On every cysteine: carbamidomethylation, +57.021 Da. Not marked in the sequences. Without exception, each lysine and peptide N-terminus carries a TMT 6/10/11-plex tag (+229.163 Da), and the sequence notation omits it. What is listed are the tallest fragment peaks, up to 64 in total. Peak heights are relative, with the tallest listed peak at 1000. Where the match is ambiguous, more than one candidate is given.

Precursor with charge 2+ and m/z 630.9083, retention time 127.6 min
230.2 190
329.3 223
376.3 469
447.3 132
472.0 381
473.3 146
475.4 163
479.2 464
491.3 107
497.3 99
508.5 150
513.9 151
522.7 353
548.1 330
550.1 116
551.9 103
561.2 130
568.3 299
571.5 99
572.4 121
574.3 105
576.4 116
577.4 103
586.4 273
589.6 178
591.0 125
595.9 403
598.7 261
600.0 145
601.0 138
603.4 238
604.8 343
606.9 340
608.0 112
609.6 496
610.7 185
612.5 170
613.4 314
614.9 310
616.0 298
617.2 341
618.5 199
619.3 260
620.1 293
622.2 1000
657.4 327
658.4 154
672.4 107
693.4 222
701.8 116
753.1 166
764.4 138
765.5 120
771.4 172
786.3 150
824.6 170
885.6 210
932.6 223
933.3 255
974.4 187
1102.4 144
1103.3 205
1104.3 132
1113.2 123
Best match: GPLAAFVK (secure, 98%)
Calculated monoisotopic mass: 1259.8007 Da
Precursor error: +1.0 ppm
Backbone bonds with an ion: 5 of 7
Protein match: BLOC-3 complex member HPS1 (HPS1, Q92902)
Protein positions: 572-579
Protein's organism: Homo sapiens
Neutral mass: 1259.802 Da
Order not fixed by the main ion series: P2-L3, A5-F6
Annotated peaks: y1 at 376.3; b3-H2O at 479.2; b4 at 568.3; y4 at 693.4; b7 at 885.6; y7 at 974.4; y2 at 475.4; b6 at 786.3; y5 at 764.4; b3 at 497.3

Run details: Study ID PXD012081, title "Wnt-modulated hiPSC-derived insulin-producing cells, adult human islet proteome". Origin (species): Homo sapiens. The study tests whether modulating Wnt signalling (WNT3A, WNT4, WNT5A, WNT5B, WNT5A plus WNT5B, or the tankyrase inhibitor G007-LK) helps hiPSC-derived stage 7 insulin-producing cells mature toward adult human islets. Cells from three hiPSC lines at stages S6, S7 day 7, S7 day 14 and Wnt-modulated S7 cells, together with pooled adult human islets, were compared by TMT 11-plex global proteomics. Each LC-MS run is one basic-pH fraction of a multiplexed pool, so each run holds all conditions. Conditions of this sample: run type: fraction series; material: hiPSC-derived pancreatic endocrine cells and adult pancreatic islets (mixed in TMT pool); extract: basic pH reversed-phase peptide fraction. The digesting enzyme was trypsin. MS instrument: Orbitrap Fusion | fragmentation: CID. Fragments were measured at unit resolution, so match them within 0.5 m/z.